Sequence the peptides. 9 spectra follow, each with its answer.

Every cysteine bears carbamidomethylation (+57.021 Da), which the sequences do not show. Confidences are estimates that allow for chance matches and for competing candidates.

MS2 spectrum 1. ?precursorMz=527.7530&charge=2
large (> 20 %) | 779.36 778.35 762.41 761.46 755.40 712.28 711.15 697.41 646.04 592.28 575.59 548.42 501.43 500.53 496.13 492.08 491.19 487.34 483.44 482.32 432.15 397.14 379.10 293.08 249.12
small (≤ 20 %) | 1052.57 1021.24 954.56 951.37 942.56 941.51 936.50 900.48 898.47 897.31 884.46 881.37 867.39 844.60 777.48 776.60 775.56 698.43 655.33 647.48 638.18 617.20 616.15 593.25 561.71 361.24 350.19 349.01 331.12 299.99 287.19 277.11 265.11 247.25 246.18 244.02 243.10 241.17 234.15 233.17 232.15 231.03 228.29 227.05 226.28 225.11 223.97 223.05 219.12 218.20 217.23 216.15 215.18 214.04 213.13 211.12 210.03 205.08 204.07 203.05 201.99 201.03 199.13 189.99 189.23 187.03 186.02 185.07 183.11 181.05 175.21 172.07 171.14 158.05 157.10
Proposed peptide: LGEYCTVGR, probability 90%
Peak assignments: 175.21 [y1], 232.15 [y2], 331.12 [y3], 432.15 [y4], 592.28 [y5], 755.40 [y6], 884.46 [y7], 941.51 [y8], 171.14 [b2], 299.99 [b3], 157.10 [y1-H2O], 158.05 [y1-NH3], 867.39 [y7-NH3], 593.25 [y5 isotope], 942.56 [y8 isotope]

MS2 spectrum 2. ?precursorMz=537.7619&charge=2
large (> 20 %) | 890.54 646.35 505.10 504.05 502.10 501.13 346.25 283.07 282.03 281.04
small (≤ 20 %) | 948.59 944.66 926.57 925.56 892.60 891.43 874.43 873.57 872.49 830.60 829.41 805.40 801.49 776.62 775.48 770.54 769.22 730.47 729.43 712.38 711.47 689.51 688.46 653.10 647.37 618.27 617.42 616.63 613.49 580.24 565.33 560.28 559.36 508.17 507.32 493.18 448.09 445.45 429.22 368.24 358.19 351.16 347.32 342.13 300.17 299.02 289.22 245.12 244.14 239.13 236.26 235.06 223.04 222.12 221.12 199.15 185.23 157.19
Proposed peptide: AIDESNVGNR, probability 99%
Peak assignments: 289.22 [y2], 346.25 [y3], 445.45 [y4], 559.36 [y5], 646.35 [y6], 775.48 [y7], 890.54 [y8], 185.23 [b2], 300.17 [b3], 429.22 [b4], 729.43 [b7], 711.47 [b7-H2O], 712.38 [b7-NH3], 647.37 [y6 isotope], 730.47 [b7 isotope], 776.62 [y7 isotope], 891.43 [y8 isotope]

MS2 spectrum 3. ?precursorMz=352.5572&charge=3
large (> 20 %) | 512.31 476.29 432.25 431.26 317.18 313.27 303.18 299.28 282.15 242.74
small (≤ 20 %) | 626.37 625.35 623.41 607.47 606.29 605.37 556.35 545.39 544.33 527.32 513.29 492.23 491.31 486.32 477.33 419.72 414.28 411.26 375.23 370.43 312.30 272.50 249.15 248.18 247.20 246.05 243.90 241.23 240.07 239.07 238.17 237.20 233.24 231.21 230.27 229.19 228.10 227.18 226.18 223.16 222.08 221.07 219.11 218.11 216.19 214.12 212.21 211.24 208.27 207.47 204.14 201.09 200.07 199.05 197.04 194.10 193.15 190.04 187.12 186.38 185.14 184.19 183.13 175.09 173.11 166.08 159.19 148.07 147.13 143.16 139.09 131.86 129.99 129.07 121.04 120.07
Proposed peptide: LREIINVAK, probability 99%
Peak assignments: 218.11 [y2], 317.18 [y3], 431.26 [y4], 216.19 [y4^2+], 544.33 [y5], 272.50 [y5^2+], 512.31 [b4], 625.35 [b5], 313.27 [b5^2+], 370.43 [b6^2+], 419.72 [b7^2+], 129.07 [y1-H2O], 299.28 [y3-H2O], 527.32 [y5-NH3], 200.07 [y2-H2O or b3^2+], 432.25 [y4 isotope], 513.29 [b4 isotope], 545.39 [y5 isotope]

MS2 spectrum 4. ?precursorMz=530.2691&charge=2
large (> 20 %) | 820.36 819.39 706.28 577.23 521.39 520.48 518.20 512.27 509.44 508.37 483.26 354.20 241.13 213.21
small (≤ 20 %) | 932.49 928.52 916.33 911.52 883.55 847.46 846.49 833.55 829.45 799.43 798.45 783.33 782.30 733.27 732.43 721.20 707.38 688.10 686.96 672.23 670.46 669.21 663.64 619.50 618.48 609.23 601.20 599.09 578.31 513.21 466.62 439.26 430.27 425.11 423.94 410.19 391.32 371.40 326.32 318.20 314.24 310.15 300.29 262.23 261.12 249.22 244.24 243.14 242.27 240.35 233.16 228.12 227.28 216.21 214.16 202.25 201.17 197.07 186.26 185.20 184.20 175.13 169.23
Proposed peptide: ETPLVEESR, probability 90%
Peak assignments: 175.13 [y1], 262.23 [y2], 391.32 [y3], 520.48 [y4], 732.43 [y6], 829.45 [y7], 669.21 [b6], 798.45 [b7], 601.20 [y5-H2O], 213.21 [b2-H2O], 300.29 [a3], 521.39 [precursor-H2O^2+]

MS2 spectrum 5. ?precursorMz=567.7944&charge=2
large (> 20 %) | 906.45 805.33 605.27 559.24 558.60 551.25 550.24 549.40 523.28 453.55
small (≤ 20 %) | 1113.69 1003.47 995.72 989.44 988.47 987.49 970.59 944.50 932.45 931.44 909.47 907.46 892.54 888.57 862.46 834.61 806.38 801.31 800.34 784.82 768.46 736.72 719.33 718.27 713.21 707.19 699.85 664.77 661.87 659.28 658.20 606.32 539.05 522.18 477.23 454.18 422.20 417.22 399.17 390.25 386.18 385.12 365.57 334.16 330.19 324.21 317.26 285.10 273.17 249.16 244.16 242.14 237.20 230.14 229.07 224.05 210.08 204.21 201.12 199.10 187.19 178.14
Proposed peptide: DITSLQCIGK, probability 99%
Peak assignments: 204.21 [y2], 317.26 [y3], 477.23 [y4], 605.27 [y5], 718.27 [y6], 805.33 [y7], 906.45 [y8], 453.55 [y8^2+], 229.07 [b2], 330.19 [b3], 417.22 [b4], 658.20 [b6], 931.44 [b8], 988.47 [b9], 888.57 [y8-H2O], 399.17 [b4-H2O], 800.34 [b7-H2O], 201.12 [a2], 558.60 [precursor-H2O^2+], 606.32 [y5 isotope], 659.28 [b6 isotope], 719.33 [y6 isotope], 806.38 [y7 isotope], 907.46 [y8 isotope], 932.45 [b8 isotope], 989.44 [b9 isotope]

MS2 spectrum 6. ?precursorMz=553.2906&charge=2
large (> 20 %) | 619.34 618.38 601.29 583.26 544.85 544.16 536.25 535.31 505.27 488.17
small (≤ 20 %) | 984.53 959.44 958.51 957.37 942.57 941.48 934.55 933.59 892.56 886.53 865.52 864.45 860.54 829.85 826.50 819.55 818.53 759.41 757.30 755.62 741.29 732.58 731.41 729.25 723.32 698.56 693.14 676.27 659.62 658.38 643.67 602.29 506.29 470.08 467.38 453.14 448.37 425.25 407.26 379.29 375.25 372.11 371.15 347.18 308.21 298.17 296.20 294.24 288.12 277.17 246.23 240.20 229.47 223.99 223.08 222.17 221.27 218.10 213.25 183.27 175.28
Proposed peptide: GDDSLLGTTVK, probability 99%
From protein: Putative transcription elongation factor SPT5 homolog 1 (At4g08350, Q9STN3)
Peak assignments: 246.23 [y2], 448.37 [y4], 505.27 [y5], 618.38 [y6], 731.41 [y7], 818.53 [y8], 933.59 [y9], 288.12 [b3], 375.25 [b4], 488.17 [b5], 601.29 [b6], 658.38 [b7], 759.41 [b8], 860.54 [b9], 959.44 [b10], 470.08 [b5-H2O], 583.26 [b6-H2O], 741.29 [b8-H2O], 941.48 [b10-H2O], 544.16 [precursor-H2O^2+], 506.29 [y5 isotope], 602.29 [b6 isotope], 619.34 [y6 isotope], 819.55 [y8 isotope], 934.55 [y9 isotope]

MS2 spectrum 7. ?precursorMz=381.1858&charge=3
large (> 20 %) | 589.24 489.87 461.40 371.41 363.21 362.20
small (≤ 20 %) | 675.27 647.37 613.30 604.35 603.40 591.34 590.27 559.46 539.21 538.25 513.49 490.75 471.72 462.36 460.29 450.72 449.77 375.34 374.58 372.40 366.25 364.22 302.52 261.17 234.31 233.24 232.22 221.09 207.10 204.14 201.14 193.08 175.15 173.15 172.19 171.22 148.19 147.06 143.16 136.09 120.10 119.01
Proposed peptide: YGFVHYAER, probability 99%
Peak assignments: 538.25 [y4], 461.40 [y7^2+], 489.87 [y8^2+], 221.09 [b2], 234.31 [b4^2+], 136.09 [imm Y], 539.21 [y4 isotope]

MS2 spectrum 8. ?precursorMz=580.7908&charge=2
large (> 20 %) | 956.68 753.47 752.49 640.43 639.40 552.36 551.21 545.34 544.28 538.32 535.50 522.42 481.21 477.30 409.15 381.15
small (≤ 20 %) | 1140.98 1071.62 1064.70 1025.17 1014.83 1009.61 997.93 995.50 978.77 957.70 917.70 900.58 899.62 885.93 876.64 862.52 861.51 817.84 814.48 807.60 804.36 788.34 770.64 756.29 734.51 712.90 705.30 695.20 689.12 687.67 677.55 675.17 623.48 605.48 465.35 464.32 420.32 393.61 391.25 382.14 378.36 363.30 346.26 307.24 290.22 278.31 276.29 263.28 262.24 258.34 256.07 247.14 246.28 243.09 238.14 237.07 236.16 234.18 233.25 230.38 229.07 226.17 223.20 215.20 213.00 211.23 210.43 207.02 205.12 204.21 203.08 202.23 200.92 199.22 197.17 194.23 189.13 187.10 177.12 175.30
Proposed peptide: GFGFITFTDR, probability 99%
Peak assignments: 290.22 [y2], 538.32 [y4], 639.40 [y5], 752.49 [y6], 899.62 [y7], 956.68 [y8], 552.36 [y9^2+], 205.12 [b2], 262.24 [b3], 409.15 [b4], 522.42 [b5], 623.48 [b6], 770.64 [b7], 734.51 [y6-H2O], 605.48 [b6-H2O], 177.12 [a2], 391.25 [y3 or b4-H2O], 640.43 [y5 isotope], 753.47 [y6 isotope], 900.58 [y7 isotope], 957.70 [y8 isotope]

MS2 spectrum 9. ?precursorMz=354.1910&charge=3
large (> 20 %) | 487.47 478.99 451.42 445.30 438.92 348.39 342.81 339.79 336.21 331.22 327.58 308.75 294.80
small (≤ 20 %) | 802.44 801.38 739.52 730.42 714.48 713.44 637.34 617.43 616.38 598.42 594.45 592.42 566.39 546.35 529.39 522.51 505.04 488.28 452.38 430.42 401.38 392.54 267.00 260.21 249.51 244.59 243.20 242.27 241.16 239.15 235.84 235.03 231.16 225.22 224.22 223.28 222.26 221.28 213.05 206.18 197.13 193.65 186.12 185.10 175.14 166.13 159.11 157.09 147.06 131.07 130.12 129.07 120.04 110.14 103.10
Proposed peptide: SPHFFNAIK, probability 99%
Peak assignments: 147.06 [y1], 260.21 [y2], 331.22 [y3], 445.30 [y4], 223.28 [y4^2+], 592.42 [y5], 438.92 [y7^2+], 487.47 [y8^2+], 235.03 [b4^2+], 616.38 [b5], 308.75 [b5^2+], 801.38 [b7], 401.38 [b7^2+], 129.07 [y1-H2O], 243.20 [y2-NH3], 430.42 [y7-NH3^2+], 157.09 [a2], 392.54 [b7-H2O^2+ or b7-NH3^2+], 348.39 [precursor-H2O^3+], 120.04 [imm F], 617.43 [b5 isotope], 802.44 [b7 isotope]

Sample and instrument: Taxon: Arabidopsis thaliana. Proteolysis was carried out with trypsin. Measured on LTQ Orbitrap Velos. Fragment tolerance: 0.5 m/z.